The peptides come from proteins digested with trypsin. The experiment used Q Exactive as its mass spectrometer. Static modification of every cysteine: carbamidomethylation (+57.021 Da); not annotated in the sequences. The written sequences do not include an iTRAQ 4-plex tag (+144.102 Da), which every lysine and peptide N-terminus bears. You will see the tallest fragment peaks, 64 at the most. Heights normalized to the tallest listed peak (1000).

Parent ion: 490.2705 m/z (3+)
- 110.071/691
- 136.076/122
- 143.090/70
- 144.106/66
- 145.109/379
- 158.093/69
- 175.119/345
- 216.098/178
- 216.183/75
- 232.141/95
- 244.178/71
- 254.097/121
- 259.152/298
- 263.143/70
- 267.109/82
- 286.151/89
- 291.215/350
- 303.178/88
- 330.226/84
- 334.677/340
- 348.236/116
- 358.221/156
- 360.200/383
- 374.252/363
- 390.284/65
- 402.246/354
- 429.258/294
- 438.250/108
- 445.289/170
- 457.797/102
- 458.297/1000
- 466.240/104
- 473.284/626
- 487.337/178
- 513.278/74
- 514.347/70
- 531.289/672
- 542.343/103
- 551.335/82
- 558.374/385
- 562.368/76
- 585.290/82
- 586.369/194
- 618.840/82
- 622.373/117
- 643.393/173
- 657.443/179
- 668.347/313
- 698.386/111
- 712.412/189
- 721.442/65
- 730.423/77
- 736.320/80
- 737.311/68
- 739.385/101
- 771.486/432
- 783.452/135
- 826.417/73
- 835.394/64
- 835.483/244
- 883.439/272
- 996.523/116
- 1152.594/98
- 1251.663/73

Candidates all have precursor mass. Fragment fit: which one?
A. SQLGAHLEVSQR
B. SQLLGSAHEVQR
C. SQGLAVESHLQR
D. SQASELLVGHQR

Final answer: B, SQLLGSAHEVQR. Matches among the b and y ions: 6 for A, 16 for B, 4 for C and 4 for D.

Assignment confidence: 0.99
Assigned peaks:
immonium H: 110.071
cleaved tag: 145.109
y1-NH3: 158.093
y1: 175.119
internal GSA: 216.098
b1: 232.141
internal HE: 267.109
y2-NH3: 286.151
y2: 303.178
y5++: 334.677
b2: 360.200
y3: 402.246
a3: 445.289
b3: 473.284
y4-H2O: 513.278
y4: 531.289
a4: 558.374
b4: 586.369
b5: 643.393
y5: 668.347
b6-H2O: 712.412
b6: 730.423
y6: 739.385
b7-H2O: 783.452
y7: 826.417
y8: 883.439
y9: 996.523